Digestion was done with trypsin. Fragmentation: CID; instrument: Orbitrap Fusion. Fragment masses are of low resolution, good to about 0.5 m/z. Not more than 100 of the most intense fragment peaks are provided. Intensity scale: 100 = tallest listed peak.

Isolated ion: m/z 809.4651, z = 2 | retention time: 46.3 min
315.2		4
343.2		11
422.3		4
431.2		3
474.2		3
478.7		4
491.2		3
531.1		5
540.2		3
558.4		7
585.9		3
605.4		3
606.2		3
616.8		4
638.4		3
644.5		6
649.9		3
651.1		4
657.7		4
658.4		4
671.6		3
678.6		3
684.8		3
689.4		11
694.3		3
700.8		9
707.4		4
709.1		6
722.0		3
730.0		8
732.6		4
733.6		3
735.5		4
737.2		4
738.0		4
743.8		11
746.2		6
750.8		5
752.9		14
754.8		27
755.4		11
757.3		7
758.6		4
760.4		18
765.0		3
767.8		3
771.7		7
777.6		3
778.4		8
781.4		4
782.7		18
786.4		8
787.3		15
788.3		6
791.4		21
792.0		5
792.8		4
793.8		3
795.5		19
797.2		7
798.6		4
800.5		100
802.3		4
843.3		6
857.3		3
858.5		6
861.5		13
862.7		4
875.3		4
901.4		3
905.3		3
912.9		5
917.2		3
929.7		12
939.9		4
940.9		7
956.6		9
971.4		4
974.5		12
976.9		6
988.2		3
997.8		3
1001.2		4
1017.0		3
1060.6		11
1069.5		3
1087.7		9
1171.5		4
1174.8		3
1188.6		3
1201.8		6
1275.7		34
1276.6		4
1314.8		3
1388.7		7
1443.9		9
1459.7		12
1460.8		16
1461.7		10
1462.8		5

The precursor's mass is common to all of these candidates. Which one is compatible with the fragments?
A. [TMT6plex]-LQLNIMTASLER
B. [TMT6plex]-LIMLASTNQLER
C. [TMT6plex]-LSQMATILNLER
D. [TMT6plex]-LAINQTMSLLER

Candidate C. Tally of matched b and y ions: 6 for A, 10 for B, 19 for C and 7 for D.

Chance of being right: 99%
Assigned peaks: 644.5 [y5+]; 858.5 [y7+]; 929.7 [y8+]; 1060.6 [y9+]; 1188.6 [y10+]; 1275.7 [y11+]; 343.2 [b1+]; 558.4 [b3+]; 689.4 [b4+]; 760.4 [b5+]; 861.5 [b6+]; 974.5 [b7+]; 1087.7 [b8+]; 1201.8 [b9+]; 1314.8 [b10+]; 1443.9 [b11+]; 956.6 [b7-H2O+]; 315.2 [a1+]; 800.5 [precursor-H2O++]; 1276.6 [y11+ 13C]